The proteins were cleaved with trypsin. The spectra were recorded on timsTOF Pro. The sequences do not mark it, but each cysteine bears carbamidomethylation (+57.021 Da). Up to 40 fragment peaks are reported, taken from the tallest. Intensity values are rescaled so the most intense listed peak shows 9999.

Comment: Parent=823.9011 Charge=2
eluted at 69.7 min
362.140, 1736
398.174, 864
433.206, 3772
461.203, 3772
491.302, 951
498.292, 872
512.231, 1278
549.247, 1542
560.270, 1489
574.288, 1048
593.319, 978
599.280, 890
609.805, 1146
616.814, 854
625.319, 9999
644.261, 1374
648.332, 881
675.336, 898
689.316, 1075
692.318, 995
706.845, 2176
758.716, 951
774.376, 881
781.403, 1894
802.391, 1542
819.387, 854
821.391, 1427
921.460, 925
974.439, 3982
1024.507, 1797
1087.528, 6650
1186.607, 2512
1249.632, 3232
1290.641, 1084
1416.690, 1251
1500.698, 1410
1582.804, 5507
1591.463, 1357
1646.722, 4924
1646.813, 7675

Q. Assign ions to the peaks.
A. 362.140 = b3, 461.203 = b4, 560.270 = b5, 574.288 = y4, 689.316 = y5, 774.376 = y13++, 802.391 = y6, 974.439 = y8, 1087.528 = y9, 1186.607 = y10, 1500.698 = b13

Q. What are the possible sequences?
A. VM[+15.9949]DVVIGDIDTYYK, 99%

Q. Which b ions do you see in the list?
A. b3, b4, b5 and b13.

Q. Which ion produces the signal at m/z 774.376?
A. At m/z 774.376 the ion is y13++, which denotes the last 13 residues (MDVVIGDIDTYYK), charge 2+.

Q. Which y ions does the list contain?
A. y4, y5, y6, y8, y9, y10 and y13.

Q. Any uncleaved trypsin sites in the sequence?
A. Missed cleavages: none.